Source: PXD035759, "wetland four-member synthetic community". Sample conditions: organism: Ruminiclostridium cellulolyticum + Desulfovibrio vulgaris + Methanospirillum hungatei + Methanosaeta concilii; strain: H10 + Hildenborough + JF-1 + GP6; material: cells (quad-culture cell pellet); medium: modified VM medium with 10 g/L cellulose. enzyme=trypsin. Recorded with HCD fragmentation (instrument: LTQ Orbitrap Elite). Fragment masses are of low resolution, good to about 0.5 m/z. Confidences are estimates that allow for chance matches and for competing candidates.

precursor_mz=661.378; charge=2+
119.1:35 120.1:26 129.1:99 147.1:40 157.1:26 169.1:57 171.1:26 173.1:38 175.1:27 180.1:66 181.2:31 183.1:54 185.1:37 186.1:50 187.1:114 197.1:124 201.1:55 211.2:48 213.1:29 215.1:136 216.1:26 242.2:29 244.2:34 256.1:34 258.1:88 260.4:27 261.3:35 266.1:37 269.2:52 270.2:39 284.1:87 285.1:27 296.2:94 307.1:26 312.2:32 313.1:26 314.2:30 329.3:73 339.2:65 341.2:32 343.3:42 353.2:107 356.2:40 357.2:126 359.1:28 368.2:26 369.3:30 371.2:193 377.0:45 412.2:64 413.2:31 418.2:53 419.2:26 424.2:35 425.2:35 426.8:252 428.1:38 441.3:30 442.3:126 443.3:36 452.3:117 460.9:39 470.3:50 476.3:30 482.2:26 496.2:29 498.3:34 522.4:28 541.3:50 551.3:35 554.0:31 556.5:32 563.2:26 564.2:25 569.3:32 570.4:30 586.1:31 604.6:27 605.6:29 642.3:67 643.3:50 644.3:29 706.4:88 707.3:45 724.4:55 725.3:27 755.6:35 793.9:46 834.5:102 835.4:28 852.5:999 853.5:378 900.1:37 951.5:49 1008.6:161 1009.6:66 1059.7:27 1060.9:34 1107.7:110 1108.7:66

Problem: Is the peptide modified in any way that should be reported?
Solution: No modification to report.

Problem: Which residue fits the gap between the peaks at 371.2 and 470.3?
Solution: Difference 99.1, in line with valine (V) (residue mass 99.1).

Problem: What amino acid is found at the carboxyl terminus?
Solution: That is lysine (K).

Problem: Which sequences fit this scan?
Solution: {"LTVGVPLTEGAHK": "99%"}

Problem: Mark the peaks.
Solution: y8 at 852.5, y8 13C at 853.5, y8^2+ at 426.8, b4 at 371.2, y10 at 1008.6, b2 at 215.1, a5 at 442.3, b2-18 at 197.1, b5-18 at 452.3, a2 at 187.1, y11 at 1107.7, b4-18 at 353.2, y8-18 at 834.5, y1-18 at 129.1, b3-18 at 296.2, y2 at 284.1, y6 at 642.3, y10 13C at 1009.6, y11 13C at 1108.7, y4 at 412.2, y5 at 541.3, b5 at 470.3, y9 at 951.5, a4 at 343.3, y1 at 147.1, y2-18 at 266.1, b3 at 314.2

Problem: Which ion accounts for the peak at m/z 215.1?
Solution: m/z 215.1: b2, the first 2 residues (LT), charge 1+.

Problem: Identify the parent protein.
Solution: SLH domain-containing protein (Ccel_3398, B8I1Q1, Ruminiclostridium cellulolyticum), residues 381 to 393.

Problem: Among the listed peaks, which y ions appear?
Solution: y1, y2, y4, y5, y6, y8, y9, y10 and y11.

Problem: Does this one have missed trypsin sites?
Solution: The peptide contains none.